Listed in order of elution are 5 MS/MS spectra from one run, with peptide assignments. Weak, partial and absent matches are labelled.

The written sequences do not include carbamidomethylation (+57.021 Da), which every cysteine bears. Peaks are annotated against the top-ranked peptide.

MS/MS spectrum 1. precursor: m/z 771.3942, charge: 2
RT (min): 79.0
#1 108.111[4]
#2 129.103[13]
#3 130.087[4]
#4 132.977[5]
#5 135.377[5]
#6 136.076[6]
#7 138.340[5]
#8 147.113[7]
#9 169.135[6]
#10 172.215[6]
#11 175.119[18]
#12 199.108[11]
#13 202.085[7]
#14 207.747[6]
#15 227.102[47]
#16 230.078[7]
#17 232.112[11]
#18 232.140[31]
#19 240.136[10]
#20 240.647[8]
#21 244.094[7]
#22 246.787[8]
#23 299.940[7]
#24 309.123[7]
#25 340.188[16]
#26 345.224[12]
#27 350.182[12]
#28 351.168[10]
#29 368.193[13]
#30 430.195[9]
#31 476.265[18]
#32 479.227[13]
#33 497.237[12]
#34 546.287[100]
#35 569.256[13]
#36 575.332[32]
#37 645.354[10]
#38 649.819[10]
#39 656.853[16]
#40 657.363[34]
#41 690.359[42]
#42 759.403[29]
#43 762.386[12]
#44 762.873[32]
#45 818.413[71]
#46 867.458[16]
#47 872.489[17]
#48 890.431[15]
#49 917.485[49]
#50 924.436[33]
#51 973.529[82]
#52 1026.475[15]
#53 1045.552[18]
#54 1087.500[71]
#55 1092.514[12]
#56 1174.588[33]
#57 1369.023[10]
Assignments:
- y1 +R, 175.119
- y2 +G, 232.140
- y3 +L, 345.224
- y4 +M, 476.265
- y5 +V, 575.332
- y6 +D, 690.359
- y7 +Q, 818.413
- y8 +V, 917.485
- y9 +Q, 1045.552
- y10 +E, 1174.588
- b2 +(pyro)-QK, 240.136
- b3 +Q, 368.193
- b4 +E, 497.237
- b3-H2O, 350.182
- b3-NH3, 351.168
- b4-H2O, 479.227
- precursor-H2O^2+, 762.386
- precursor-NH3^2+, 762.873
Proposed sequence: (pyro)-QKQEQVQDVMLGR, probability 0.99
Chemical formula: C64H108N20O22S
Precursor error: +4.6 ppm

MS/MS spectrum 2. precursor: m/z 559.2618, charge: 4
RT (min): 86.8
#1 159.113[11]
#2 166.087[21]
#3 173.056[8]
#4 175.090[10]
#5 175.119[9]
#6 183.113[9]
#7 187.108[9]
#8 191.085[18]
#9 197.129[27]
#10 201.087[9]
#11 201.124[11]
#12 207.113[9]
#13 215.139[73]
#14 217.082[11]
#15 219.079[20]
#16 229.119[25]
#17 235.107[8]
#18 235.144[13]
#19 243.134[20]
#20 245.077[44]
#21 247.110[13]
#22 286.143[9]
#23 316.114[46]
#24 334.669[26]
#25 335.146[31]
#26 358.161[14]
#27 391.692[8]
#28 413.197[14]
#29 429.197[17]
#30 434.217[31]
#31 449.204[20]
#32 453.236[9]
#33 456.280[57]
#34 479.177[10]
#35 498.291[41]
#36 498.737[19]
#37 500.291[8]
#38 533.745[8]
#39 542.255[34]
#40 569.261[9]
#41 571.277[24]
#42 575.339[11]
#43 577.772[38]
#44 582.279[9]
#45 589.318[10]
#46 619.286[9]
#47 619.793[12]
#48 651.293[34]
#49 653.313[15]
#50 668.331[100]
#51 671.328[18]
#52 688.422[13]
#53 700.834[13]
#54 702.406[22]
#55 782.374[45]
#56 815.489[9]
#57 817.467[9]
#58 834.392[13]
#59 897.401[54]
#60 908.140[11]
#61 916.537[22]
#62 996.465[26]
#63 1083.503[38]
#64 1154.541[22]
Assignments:
- y1 +R, 175.119
- y3 +VC, 434.217
- y4 +H, 571.277
- y4^2+, 286.143
- y5 +P, 668.331
- y5^2+, 334.669
- y6 +N, 782.374
- y6^2+, 391.692
- y7 +D, 897.401
- y7^2+, 449.204
- y8 +V, 996.465
- y8^2+, 498.737
- y9 +S, 1083.503
- y9^2+, 542.255
- y10 +A, 1154.541
- y10^2+, 577.772
- y11^2+ +M(ox), 651.293
- b2 +EI, 243.134
- b6, 671.328
- b7 +Y, 834.392
- y9-NH3^2+, 533.745
- y10-NH3^2+, 569.261
- b4-H2O, 453.236
- b5-H2O, 582.279
- b6-H2O, 653.313
- a2, 215.139
- SV-CO internal, 159.113
- SV internal, 187.108
- M(ox)A-CO internal, 191.085
- EA internal, 201.087
- LD-CO internal, 201.124
- AY-CO internal, 207.113
- DE-CO internal, 217.082
- M(ox)A internal, 219.079
- LD internal, 229.119
- AY internal, 235.107
- DE internal, 245.077
- VM(ox) internal, 247.110
- DEA internal, 316.114
- LDE internal, 358.161
- LDEA internal, 429.197
- DEAY internal, 479.177
Proposed sequence: EILDEAYVM(ox)ASVDNPHVCR, probability 0.99
Chemical formula: C94H148N26O33S2
Precursor error: +1.7 ppm

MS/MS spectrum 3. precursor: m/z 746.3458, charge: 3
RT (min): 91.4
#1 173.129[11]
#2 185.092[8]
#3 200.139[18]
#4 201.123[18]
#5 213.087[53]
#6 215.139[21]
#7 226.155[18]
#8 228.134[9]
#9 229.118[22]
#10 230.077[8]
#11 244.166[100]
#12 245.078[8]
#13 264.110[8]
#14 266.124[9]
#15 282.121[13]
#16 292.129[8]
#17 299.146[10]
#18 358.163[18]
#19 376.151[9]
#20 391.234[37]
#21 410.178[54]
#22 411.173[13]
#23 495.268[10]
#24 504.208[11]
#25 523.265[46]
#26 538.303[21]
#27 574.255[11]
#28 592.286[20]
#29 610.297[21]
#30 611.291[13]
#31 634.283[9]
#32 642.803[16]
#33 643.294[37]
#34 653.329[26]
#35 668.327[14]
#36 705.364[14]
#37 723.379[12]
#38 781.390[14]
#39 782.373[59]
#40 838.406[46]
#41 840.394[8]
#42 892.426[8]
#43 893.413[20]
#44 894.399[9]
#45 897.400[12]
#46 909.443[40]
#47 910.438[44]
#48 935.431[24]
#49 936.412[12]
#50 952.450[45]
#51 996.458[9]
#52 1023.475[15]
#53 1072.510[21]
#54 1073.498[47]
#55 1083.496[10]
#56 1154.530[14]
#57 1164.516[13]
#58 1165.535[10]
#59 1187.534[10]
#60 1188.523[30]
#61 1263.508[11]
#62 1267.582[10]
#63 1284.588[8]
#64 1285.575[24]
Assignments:
- y2 +PK, 244.166
- y3 +F, 391.234
- y4 +F, 538.303
- y5 +D, 653.329
- y6 +Q(deam), 782.373
- y7 +Q, 910.438
- y8 +Y, 1073.498
- y9 +D, 1188.523
- y10 +P, 1285.575
- y10^2+, 643.294
- b3 +GSH, 282.121
- b4 +Q, 410.178
- b5 +I, 523.265
- b6 +S, 610.297
- b7 +L, 723.379
- b8 +D, 838.406
- b9 +N, 952.450
- y2-H2O, 226.155
- y7-H2O, 892.426
- y7-NH3, 893.413
- y10-H2O^2+, 634.283
- b3-H2O, 264.110
- b6-H2O, 592.286
- b7-H2O, 705.364
- b9-NH3, 935.431
- b11-NH3^2+, 574.255
- a5, 495.268
- IS-CO internal, 173.129
- PD-CO internal, 185.092
- IS internal, 201.123
- PD internal, 213.087
- LD internal, 229.118
- DN internal, 230.077
- Q(deam)D internal, 245.078
- HQ internal, 266.124
- YQ internal, 292.129
- PDY internal, 376.151
- PDYQ internal, 504.208
Proposed sequence: GSHQISLDNPDYQQ(deam)DFFPK, probability 0.80; else GSHQISLDNPDYQ(deam)QDFFPK, probability 0.15
These differ only in where the modification sits.

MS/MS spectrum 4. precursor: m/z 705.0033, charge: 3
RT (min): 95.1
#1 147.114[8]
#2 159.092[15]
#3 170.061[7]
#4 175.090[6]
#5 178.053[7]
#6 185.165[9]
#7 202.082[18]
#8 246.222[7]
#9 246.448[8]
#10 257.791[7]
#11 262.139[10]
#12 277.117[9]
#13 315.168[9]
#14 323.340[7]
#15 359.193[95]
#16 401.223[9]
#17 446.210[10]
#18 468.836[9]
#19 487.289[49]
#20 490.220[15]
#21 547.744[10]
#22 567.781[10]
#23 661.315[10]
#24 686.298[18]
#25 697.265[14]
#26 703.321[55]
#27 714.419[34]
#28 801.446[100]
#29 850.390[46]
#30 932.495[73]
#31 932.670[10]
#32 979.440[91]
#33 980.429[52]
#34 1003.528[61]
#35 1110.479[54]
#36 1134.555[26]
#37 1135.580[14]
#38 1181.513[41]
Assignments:
- y1 +K, 147.114
- y2 +D, 262.139
- y3 +P, 359.193
- y4 +K, 487.289
- y6 +NI, 714.419
- y7 +S, 801.446
- y7^2+, 401.223
- y8 +M, 932.495
- y9 +A, 1003.528
- y10 +M, 1134.555
- y10^2+, 567.781
- b5, 703.321
- b6 +F, 850.390
- b7 +E, 979.440
- b7^2+, 490.220
- b8 +M, 1110.479
- b9 +A, 1181.513
- b5-NH3, 686.298
- SN internal, 202.082
- FE internal, 277.117
- SNI internal, 315.168
- MSNI internal, 446.210
- imm(W), 159.092
Proposed sequence: KWMEQFEMAMSNIKPDK, probability 0.99
Chemical formula: C93H145N23O27S3
Precursor error: +1.8 ppm

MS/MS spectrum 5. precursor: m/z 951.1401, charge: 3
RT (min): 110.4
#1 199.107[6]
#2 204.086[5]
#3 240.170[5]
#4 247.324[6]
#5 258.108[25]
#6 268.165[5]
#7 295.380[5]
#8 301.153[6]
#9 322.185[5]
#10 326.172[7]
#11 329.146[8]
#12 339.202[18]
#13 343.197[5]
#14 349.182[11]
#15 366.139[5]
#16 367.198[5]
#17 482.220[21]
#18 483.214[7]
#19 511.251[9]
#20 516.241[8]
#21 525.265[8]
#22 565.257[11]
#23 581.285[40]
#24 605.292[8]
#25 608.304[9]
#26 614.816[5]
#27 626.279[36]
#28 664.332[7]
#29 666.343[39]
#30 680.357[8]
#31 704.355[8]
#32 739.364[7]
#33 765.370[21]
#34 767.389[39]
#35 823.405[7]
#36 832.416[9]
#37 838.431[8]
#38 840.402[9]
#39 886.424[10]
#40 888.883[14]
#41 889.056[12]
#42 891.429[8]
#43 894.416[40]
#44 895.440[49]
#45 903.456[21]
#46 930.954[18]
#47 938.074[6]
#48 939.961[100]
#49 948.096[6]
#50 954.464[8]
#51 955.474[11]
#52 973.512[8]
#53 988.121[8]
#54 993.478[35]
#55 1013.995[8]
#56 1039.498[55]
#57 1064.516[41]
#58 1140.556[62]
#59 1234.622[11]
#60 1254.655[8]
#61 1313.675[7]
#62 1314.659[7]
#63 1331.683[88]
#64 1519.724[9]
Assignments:
- y3 +SSR, 349.182
- y5 +TD, 565.257
- y6 +V, 664.332
- y7 +T, 765.370
- y8 +E, 894.416
- y9 +V, 993.478
- y10 +A, 1064.516
- y12 +GI, 1234.622
- y13 +P, 1331.683
- y13^2+, 666.343
- b7, 704.355
- b8 +Q, 832.416
- b9 +A, 903.456
- y13-H2O, 1313.675
- y13-NH3, 1314.659
- y14-NH3^2+, 739.364
- b9-NH3, 886.424
- APV internal, 268.165
- PVE internal, 326.172
- PGIA internal, 339.202
Proposed sequence: VSGELFAQAPVEQ(deam)YPGIAVETVTDSSR, probability 0.80; else VSGELFAQAPVEQYPGIAVETVTDSSR via the M+1 peak, probability 0.05
Deamidation and a 13C precursor both add about 1 Da.

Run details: Organism of origin: Homo sapiens. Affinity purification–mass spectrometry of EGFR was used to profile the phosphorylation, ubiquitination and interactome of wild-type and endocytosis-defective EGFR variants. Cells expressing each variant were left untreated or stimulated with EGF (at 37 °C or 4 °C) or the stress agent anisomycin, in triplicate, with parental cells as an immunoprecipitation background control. Sample conditions: material: cells; extract: EGFR immunoprecipitate; method: AP-MS, Q Exactive. Digestion enzyme: trypsin. These are HCD spectra.